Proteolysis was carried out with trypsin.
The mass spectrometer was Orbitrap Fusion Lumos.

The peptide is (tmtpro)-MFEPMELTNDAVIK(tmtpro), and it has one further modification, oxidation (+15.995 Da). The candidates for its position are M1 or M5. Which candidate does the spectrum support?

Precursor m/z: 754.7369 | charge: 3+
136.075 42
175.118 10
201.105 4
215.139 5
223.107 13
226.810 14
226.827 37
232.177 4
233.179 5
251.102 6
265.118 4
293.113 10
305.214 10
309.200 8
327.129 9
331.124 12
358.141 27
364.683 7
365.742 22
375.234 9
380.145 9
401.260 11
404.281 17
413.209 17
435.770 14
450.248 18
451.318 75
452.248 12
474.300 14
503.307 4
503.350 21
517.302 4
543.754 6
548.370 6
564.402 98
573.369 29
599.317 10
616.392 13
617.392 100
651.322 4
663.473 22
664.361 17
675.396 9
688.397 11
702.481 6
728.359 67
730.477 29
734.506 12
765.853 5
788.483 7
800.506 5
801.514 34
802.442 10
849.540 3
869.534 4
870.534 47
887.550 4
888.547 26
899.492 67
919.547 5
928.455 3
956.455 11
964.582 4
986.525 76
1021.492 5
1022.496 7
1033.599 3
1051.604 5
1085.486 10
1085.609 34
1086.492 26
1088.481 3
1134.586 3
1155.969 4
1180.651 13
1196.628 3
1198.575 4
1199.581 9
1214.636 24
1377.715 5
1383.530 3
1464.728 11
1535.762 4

Putting the modification on M1 matches b1 at 452.248, b2 at 599.317 and b3 at 728.359; putting it on M5 does not. Modification site M1, peptide (tmtpro)-M(ox)FEPMELTNDAVIK(tmtpro).

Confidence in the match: 99%
Fragment assignments:
y1 451.318
y2 564.402
y3 663.473
y4 734.506
y5 849.540
b1 452.248
b2 599.317
b3 728.359
b5 956.455
b6 1085.486
b7 1198.575
b3-CH4SO 664.361
b6-CH4SO 1021.492
b7-CH4SO 1134.586
a5 928.455
TND internal 331.124
EPM internal 358.141
intact tag 305.214